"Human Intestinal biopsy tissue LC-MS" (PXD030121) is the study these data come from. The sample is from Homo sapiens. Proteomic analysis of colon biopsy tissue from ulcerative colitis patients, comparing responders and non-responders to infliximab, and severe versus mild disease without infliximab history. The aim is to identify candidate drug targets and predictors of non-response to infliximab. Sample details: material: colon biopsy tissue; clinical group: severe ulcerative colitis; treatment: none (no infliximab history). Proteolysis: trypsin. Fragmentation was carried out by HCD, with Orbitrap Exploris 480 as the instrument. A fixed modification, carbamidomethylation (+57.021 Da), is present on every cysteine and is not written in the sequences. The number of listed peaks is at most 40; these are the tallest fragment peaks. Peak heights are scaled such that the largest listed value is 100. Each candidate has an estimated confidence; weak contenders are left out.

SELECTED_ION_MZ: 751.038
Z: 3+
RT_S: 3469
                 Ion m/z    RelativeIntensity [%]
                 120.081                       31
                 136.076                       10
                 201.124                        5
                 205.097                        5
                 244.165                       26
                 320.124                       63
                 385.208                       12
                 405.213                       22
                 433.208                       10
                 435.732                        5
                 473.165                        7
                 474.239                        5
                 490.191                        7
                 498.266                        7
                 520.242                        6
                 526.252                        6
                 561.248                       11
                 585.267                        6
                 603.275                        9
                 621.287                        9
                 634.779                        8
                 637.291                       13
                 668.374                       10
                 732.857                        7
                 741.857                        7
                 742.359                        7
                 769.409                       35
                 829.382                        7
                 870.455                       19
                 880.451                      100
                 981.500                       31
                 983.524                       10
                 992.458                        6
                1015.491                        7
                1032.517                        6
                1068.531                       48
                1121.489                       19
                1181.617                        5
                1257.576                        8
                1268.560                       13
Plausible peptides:
#1 YGPRPEEYEFLTPVEEAPK (confidence 0.90)
Modifications: none; Elemental formula: C104H151N23O33; Monoisotopic mass: 2250.0845 Da; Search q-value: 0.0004; From protein: Rho GDP-dissociation inhibitor 2 (ARHGDIB, P52566); Residues: 146-164; Taxon: Homo sapiens; Observed mass: 2250.092 Da; Termini: one end was not made by the enzyme; Order taken from the database: Y1-E7, Y8-E9, P13-A17, P18-K19
Matched peaks:
y2 244.165
y7 769.409
y7(2+) 385.208
y8 870.455
y8(2+) 435.732
b7 829.382
b9 1121.489
b9(2+) 561.248
b10 1268.560
b10(2+) 634.779
int(PVEEA) 526.252
imm. F 120.081
imm. Y 136.076